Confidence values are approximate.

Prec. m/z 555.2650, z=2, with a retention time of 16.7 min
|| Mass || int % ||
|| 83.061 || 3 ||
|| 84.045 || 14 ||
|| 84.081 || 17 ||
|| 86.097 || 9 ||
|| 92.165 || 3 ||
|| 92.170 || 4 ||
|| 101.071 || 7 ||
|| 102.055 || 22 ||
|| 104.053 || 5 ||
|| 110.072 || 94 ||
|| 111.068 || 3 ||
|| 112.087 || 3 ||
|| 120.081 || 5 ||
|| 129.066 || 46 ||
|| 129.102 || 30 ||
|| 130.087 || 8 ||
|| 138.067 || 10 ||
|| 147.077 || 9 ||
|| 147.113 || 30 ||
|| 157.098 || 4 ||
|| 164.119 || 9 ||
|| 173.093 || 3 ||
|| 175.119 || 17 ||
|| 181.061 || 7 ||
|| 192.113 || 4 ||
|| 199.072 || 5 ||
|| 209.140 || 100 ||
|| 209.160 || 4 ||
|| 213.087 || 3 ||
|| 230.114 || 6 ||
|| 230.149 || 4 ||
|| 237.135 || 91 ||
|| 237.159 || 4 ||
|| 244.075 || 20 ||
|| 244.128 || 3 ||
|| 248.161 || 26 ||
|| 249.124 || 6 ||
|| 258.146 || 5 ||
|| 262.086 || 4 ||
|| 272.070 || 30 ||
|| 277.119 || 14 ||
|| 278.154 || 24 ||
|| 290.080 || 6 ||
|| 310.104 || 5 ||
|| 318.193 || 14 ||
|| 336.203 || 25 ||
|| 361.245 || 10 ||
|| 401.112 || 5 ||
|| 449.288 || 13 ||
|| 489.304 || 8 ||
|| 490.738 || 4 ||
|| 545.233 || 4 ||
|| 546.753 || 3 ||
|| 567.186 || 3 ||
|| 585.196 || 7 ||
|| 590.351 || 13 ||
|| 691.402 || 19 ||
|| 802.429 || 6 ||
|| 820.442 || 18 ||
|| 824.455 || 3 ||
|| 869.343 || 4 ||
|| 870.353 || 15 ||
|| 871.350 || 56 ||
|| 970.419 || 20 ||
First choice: EC(+57.02)ETTQITK, firm
Mods: carbamidomethylation on C2
Elemental formula: C44H76N12O19S
Calculated mass: 1108.5070 Da
Precursor mass error: +7.6 ppm
Bond coverage: 8 of 8
Precursor neutral mass: 1108.515 Da
Stretches of unproven order: none
Annotation: 147.113 -> y1 +K, 248.161 -> y2 +T, 361.245 -> y3 +I, 489.304 -> y4 +Q, 590.351 -> y5 +T, 691.402 -> y6 +T, 820.442 -> y7 +E, 490.738 -> y8^2 +C(+57.02), 290.080 -> b2 +EC(+57.02), 129.102 -> y1-18, 130.087 -> y1-17, 230.149 -> y2-18, 802.429 -> y7-18, 272.070 -> b2-18, 401.112 -> b3-18, 102.055 -> a1, 262.086 -> a2, 546.753 -> parent-17^2, 84.045 -> imm(E-18), 84.081 -> imm(K-17), 86.097 -> imm(L/I), 101.071 -> imm(Q)

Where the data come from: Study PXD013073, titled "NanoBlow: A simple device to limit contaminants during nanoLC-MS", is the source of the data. The specimen is from Mus musculus. Conditions of this sample: material: brain tryptic digest; dose: 100 ng peptide injected. Digestion was done with trypsin. Fragmentation by HCD; spectra measured on Q Exactive.